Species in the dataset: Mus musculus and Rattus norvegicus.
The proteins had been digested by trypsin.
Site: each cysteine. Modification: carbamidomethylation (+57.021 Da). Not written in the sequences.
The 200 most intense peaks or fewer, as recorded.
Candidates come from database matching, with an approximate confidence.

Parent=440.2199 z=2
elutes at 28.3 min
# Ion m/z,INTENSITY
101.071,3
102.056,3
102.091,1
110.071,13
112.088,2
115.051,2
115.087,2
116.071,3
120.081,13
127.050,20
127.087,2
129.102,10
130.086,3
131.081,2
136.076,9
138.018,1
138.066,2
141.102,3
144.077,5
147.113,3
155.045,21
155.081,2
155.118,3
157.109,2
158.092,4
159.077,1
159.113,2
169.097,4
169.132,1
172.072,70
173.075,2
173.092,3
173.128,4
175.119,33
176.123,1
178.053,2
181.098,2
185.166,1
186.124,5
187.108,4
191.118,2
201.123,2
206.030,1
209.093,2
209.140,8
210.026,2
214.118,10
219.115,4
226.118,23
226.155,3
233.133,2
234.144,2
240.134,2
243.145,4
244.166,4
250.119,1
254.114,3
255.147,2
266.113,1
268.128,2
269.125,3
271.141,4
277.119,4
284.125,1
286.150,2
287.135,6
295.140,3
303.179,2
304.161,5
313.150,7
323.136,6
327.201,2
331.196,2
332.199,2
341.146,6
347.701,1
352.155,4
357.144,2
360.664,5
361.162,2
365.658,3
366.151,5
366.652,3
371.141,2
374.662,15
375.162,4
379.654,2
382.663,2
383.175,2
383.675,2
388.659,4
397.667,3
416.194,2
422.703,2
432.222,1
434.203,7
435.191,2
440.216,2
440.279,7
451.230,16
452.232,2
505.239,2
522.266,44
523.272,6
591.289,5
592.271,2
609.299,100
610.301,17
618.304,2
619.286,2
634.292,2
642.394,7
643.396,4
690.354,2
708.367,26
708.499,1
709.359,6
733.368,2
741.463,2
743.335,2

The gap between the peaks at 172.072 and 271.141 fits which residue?
Observed 99.069, residue mass 99.068, matched to valine (V).

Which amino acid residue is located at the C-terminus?
Arginine [R].

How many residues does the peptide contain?
Its length is 8 residues.

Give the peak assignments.
y1 at 175.12, y2 at 304.16, y3 at 451.23, y4 at 522.27, y5 at 609.30, y6 at 708.37, b2 at 172.07, b3 at 271.14, y1-H2O at 157.11, y1-NH3 at 158.09, y2-H2O at 286.15, y2-NH3 at 287.14, y3-NH3 at 434.20, y4-NH3 at 505.24, y5-H2O at 591.29, y5-NH3 at 592.27, y6-H2O at 690.35, b2-NH3 at 155.05, b3-NH3 at 254.11, b4-NH3 at 341.15, a2 at 144.08, a3 at 243.15, parent^2 at 440.22, internal-SA-CO at 131.08, internal-SA at 159.08, internal-VS-CO at 159.11, internal-VS-H2O at 169.10, internal-NV-CO at 186.12, internal-VS at 187.11, internal-NV at 214.12, internal-FE at 277.12, E immonium at 102.06, R-NH3 immonium at 112.09, F immonium at 120.08, b2 iso1 at 173.08, y1 iso1 at 176.12, y3 iso1 at 452.23, y4 iso1 at 523.27, y5 iso1 at 610.30

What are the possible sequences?
GNVSAFER - very high